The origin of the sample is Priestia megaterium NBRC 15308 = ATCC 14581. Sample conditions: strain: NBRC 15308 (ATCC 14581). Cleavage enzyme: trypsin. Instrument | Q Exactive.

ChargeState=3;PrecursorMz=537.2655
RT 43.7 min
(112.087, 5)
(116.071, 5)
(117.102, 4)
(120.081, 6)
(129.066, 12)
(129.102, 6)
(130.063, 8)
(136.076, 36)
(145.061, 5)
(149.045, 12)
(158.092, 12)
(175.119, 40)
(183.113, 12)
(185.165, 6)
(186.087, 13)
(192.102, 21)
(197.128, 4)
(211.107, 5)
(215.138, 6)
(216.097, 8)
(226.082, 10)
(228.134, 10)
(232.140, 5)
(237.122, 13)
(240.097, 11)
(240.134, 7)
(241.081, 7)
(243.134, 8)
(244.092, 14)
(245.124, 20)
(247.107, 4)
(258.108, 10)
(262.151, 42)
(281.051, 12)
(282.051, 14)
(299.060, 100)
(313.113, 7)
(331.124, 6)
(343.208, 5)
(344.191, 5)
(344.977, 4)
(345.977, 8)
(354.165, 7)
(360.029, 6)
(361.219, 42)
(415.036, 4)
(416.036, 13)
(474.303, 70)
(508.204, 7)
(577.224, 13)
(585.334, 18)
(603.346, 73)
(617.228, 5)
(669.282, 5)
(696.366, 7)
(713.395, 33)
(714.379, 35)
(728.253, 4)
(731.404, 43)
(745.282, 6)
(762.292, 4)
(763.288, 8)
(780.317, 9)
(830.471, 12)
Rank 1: YTNESGQVQELVSR (0.99)
Mods: none | Calculated mass: 1608.7744 Da | Mass error: +0.2 ppm | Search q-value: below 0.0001 | Organism: Priestia megaterium | Observed mass: 1608.775 Da
Marked peaks:
R-17 immonium: 112.087
Y immonium: 136.076
internal SG: 145.061
y1-17: 158.092
y1: 175.119
internal GQ: 186.087
internal EL-28: 215.138
internal TN: 216.097
internal NE-18: 226.082
internal QV: 228.134
a2: 237.122
internal QE-18: 240.097
internal EL: 243.134
internal NE: 244.092
y2-17: 245.124
b2-18: 247.107
internal QE: 258.108
y2: 262.151
internal NES-18: 313.113
internal NES: 331.124
y3-18: 343.208
y3-17: 344.191
y3: 361.219
y4: 474.303
b4: 508.204
b5-18: 577.224
y5-18: 585.334
y5: 603.346
y6-18: 713.395
y6-17: 714.379
y6: 731.404
b7-17: 763.288
b7: 780.317
y7: 830.471